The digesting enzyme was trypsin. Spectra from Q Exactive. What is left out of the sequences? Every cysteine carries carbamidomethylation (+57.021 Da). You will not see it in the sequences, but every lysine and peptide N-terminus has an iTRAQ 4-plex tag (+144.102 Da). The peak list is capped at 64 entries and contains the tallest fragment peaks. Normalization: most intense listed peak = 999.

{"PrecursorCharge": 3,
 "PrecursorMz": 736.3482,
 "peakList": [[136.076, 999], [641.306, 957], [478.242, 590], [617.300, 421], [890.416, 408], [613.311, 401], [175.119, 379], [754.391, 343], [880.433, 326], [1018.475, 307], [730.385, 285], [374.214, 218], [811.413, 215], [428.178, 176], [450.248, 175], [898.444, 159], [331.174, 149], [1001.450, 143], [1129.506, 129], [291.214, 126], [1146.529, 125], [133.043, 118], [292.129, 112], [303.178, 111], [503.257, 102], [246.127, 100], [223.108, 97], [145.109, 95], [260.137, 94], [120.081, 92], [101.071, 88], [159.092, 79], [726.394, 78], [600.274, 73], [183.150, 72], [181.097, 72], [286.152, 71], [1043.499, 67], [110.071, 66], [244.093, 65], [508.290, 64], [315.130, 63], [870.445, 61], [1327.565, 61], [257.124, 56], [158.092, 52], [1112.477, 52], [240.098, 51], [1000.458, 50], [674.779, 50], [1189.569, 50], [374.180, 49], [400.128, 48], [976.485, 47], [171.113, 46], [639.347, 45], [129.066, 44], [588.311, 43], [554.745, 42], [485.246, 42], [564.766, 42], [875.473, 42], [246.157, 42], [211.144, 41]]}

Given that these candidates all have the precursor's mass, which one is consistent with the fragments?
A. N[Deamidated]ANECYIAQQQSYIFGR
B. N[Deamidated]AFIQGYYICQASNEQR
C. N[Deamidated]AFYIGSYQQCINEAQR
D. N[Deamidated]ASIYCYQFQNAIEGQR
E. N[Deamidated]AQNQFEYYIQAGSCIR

C (N[Deamidated]AFYIGSYQQCINEAQR). The b and y ion matches total 4 for A, 5 for B, 17 for C, 4 for D and 3 for E.

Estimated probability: 0.99
Marked peaks: y1 +R (175.119); y2 +Q (303.178); y3 +A (374.214); y4 +E (503.257); y5 +N (617.300); y6 +I (730.385); y7 +C (890.416); y8 +Q (1018.475); y9 +Q (1146.529); b1 +N[Deamidated] (260.137); b2 +A (331.174); b3 +F (478.242); b4 +Y (641.306); b5 +I (754.391); b6 +G (811.413); b7 +S (898.444); b9 +YQ (1189.569); y1-NH3 (158.092); y2-NH3 (286.152); y4-H2O (485.246); y5-NH3 (600.274); y8-H2O (1000.458); y8-NH3 (1001.450); y9-NH3 (1129.506); y9-H2O²⁺ (564.766); b7-H2O (880.433); b8-H2O (1043.499); a3 (450.248); a4 (613.311); a5 (726.394); a7 (870.445); internal IG (171.113); internal NE (244.093); internal QQ (257.124); internal YQ (292.129); internal NEA (315.130); imm. Q (101.071); imm. F (120.081); imm. C(cam) (133.043); imm. Y (136.076); cleaved tag (145.109)